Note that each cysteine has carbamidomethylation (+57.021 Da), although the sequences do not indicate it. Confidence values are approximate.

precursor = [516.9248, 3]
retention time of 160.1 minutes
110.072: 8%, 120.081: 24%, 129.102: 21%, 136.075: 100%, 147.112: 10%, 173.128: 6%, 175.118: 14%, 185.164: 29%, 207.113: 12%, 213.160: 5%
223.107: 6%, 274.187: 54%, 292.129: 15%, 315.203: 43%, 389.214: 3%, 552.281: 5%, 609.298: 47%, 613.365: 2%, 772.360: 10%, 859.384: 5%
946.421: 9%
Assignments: imm. F at 120.081; imm. Y at 136.075; y1 at 175.118; a2 at 185.164; b2 at 213.160; y2 at 274.187; internal-SFG at 292.129; y3 at 389.214; y4 at 552.281; y5 at 609.298; y6 at 772.360; y7 at 859.384; y8 at 946.421
Likeliest peptide: VISFGVSSYGYDVR
Confidence: 90%
Elemental formula: C71H105N17O22 | Theoretical neutral mass: 1547.7620 Da | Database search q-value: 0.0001 | Organism: Pseudomonas putida | Neutral mass: 1547.753 Da | Residues the ladder does not order: V1-I2, S3-V6

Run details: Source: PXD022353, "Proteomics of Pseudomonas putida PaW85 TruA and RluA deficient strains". Sample from Pseudomonas putida KT2440. Conditions of this sample: strain: PaW85 (KT2440 isogenic); material: whole cells; genotype: wild type; medium: M9 glucose + casamino acids; time: mid-log phase. Proteolytic enzyme: trypsin. MS used: LTQ Orbitrap XL.